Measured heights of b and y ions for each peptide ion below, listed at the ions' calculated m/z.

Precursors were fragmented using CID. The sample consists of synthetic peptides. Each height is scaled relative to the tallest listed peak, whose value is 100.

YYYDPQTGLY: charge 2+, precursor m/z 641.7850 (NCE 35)
182.081 6 [y1]
295.165 8 [y2]
327.134 16 [b2]
352.187 9 [y3]
453.234 41 [y4]
490.197 14 [b3]
581.293 5 [y5]
605.224 100 [b4]
678.346 89 [y6]
702.277 2 [b5]
793.373 22 [y7]
830.336 53 [b6]
931.383 16 [b7]
956.436 4 [y8]
988.405 20 [b8]
1101.489 93 [b9]

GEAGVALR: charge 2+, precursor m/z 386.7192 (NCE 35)
175.119 7 [y1]
187.071 55 [b2]
229.658 2 [y4++]
258.108 28 [b3]
288.203 12 [y2]
293.687 10 [y6++]
315.130 10 [b4]
358.208 3 [y7++]
359.240 73 [y3]
414.198 49 [b5]
458.309 14 [y4]
485.235 8 [b6]
515.330 47 [y5]
586.367 100 [y6]
598.320 6 [b7]

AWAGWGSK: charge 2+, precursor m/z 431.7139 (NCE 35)
258.124 51 [b2]
291.166 3 [y3]
329.161 7 [b3]
386.182 1 [b4]
396.195 6 [y7++]
477.246 2 [y4]
534.267 19 [y5]
572.262 2 [b5]
605.304 100 [y6]

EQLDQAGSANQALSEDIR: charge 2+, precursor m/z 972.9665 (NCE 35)
288.203 14 [y2]
371.193 1 [b3]
403.230 13 [y3]
486.219 2 [b4]
532.273 13 [y4]
602.302 2 [y11++]
614.278 4 [b5]
619.305 100 [y5]
685.315 12 [b6]
730.360 5 [y14++]
732.389 41 [y6]
742.337 4 [b7]
787.874 4 [y15++]
803.426 43 [y7]
829.369 6 [b8]
844.416 20 [y16++]
900.406 9 [b9]
908.445 2 [y17++]
931.484 19 [y8]
1014.449 4 [b10]
1045.527 52 [y9]
1116.564 32 [y10]
1142.507 10 [b11]
1203.596 25 [y11]
1213.544 9 [b12]
1260.618 85 [y12]
1326.628 27 [b13]
1331.655 38 [y13]
1413.661 4 [b14]
1459.714 13 [y14]
1542.703 5 [b15]
1574.740 10 [y15]
1657.730 8 [b16]
1687.825 2 [y16]
1770.814 5 [b17]

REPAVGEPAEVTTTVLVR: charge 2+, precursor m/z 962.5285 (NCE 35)
286.151 5 [b2]
387.271 3 [y3]
454.241 9 [b4]
486.340 3 [y4]
518.757 3 [b10++]
544.819 1 [y10++]
553.309 6 [b5]
568.291 9 [b11++]
587.388 3 [y5]
593.346 4 [y11++]
610.331 19 [b6]
618.815 6 [b12++]
669.338 3 [b13++]
686.378 3 [y13++]
688.435 5 [y6]
719.862 2 [b14++]
735.912 1 [y14++]
739.373 69 [b7]
769.396 3 [b15++]
771.430 2 [y15++]
789.483 6 [y7]
819.957 1 [y16++]
825.938 3 [b16++]
836.426 2 [b8]
875.473 4 [b17++]
884.478 11 [y17++]
888.551 34 [y8]
907.463 8 [b9]
1017.594 4 [y9]
1036.506 29 [b10]
1088.631 2 [y10]
1135.574 10 [b11]
1185.684 100 [y11]
1236.622 5 [b12]
1314.726 7 [y12]
1337.670 2 [b13]
1371.748 16 [y13]
1438.717 2 [b14]
1470.816 5 [y14]
1537.786 6 [b15]
1638.906 39 [y16]
1650.870 6 [b16]
1749.938 16 [b17]
1767.949 8 [y17]

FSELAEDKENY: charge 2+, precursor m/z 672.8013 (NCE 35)
235.108 7 [b2]
296.124 11 [y2]
364.150 16 [b3]
399.169 2 [y6++]
425.167 4 [y3]
460.722 2 [b8++]
477.234 23 [b4]
491.230 1 [y8++]
525.243 3 [b9++]
548.271 20 [b5]
553.262 15 [y4]
555.751 9 [y9++]
582.264 100 [b10++]
599.267 4 [y10++]
677.314 7 [b6]
792.341 13 [b7]
797.331 60 [y6]
868.368 77 [y7]
920.436 8 [b8]
981.452 25 [y8]
1049.479 32 [b9]
1110.495 12 [y9]
1163.521 22 [b10]
1197.527 3 [y10]

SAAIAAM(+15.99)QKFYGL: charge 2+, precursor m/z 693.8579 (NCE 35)
230.114 3 [b3]
343.198 20 [b4]
352.187 26 [y3]
414.235 11 [b5]
444.734 14 [b9++]
485.272 10 [b6]
487.244 2 [y8++]
499.255 12 [y4]
518.268 42 [b10++]
522.763 2 [y9++]
579.305 19 [y10++]
599.800 84 [b11++]
614.823 11 [y11++]
627.350 11 [y5]
628.311 62 [b12++]
632.307 8 [b7]
650.342 12 [y12++]
755.409 9 [y6]
760.366 10 [b8]
888.461 22 [b9]
902.444 14 [y7]
973.481 17 [y8]
1035.529 100 [b10]
1044.518 30 [y9]
1157.602 2 [y10]
1198.593 23 [b11]
1255.614 3 [b12]

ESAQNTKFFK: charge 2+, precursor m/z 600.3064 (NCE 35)
217.082 2 [b2]
288.119 5 [b3]
294.181 32 [y2]
380.185 5 [b7++]
416.178 5 [b4]
441.250 51 [y3]
453.719 5 [b8++]
456.751 8 [y7++]
492.269 66 [y8++]
527.254 12 [b9++]
530.221 6 [b5]
535.785 100 [y9++]
569.345 40 [y4]
631.268 3 [b6]
670.392 23 [y5]
759.363 12 [b7]
784.435 48 [y6]
906.432 12 [b8]
912.494 17 [y7]
983.531 8 [y8]
1053.500 38 [b9]
1070.563 2 [y9]

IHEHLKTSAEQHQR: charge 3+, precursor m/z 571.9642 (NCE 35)
220.622 2 [y3++]
251.150 27 [b2]
284.651 2 [y4++]
303.178 2 [y2]
349.172 1 [y5++]
380.193 13 [b3]
384.691 3 [y6++]
428.207 1 [y7++]
440.236 10 [y3]
473.759 3 [b8++]
478.731 11 [y8++]
509.277 10 [b9++]
517.252 7 [b4]
542.778 7 [y9++]
568.295 9 [y4]
599.320 6 [y10++]
630.336 11 [b5]
637.828 8 [b11++]
667.850 28 [y11++]
697.338 14 [y5]
706.357 10 [b12++]
732.371 100 [y12++]
758.431 10 [b6]
768.375 2 [y6]
770.387 7 [b13++]
800.901 7 [y13++]
855.407 6 [y7]
859.478 2 [b7]
956.454 11 [y8]
1017.548 2 [b9]
1084.549 3 [y9]
1274.649 1 [b11]

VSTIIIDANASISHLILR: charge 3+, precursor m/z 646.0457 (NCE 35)
401.287 8 [y3]
426.277 15 [y7++]
505.311 2 [y9++]
514.371 10 [y4]
562.333 4 [y10++]
597.851 10 [y11++]
627.408 6 [b6]
655.365 21 [y12++]
711.883 81 [b14++]
738.462 2 [y6]
742.435 2 [b7]
768.425 100 [b15++]
824.967 23 [b16++]
875.515 38 [y16++]
919.031 10 [y17++]
1085.584 4 [b11]

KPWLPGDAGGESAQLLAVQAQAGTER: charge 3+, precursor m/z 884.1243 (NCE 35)
304.162 4 [y2]
397.713 16 [b7++]
405.209 23 [y3]
412.234 3 [b3]
430.715 1 [y8++]
462.231 55 [y4]
480.249 4 [y9++]
515.767 14 [y10++]
525.318 61 [b4]
533.268 67 [y5]
554.775 2 [b11++]
572.309 3 [y11++]
598.291 2 [b12++]
622.371 1 [b5]
628.852 2 [y12++]
633.809 4 [b13++]
661.326 78 [y6]
679.393 2 [b6]
692.881 3 [y13++]
697.839 11 [b14++]
732.363 100 [y7]
754.381 28 [b15++]
771.915 3 [y15++]
794.420 11 [b7]
810.923 51 [b16++]
836.437 2 [y16++]
846.441 70 [b17++]
860.422 95 [y8]
865.457 25 [b8]
895.975 11 [b18++]
922.478 4 [b9]
928.977 2 [y19++]
959.490 99 [y9]
979.500 2 [b10]
986.490 10 [y20++]
995.523 85 [b20++]
1030.528 68 [y10]
1059.553 86 [b21++]
1063.527 8 [y22++]
1095.071 99 [b22++]
1108.542 8 [b11]
1120.069 3 [y23++]
1123.582 49 [b23++]
1143.612 20 [y11]
1174.106 16 [b24++]
1195.574 3 [b12]
1213.109 2 [y24++]
1238.627 15 [b25++]
1256.696 4 [y12]
1266.611 31 [b13]
1384.754 2 [y13]
1394.670 10 [b14]
1507.754 5 [b15]
1620.838 2 [b16]
1691.875 2 [b17]
1790.944 2 [b18]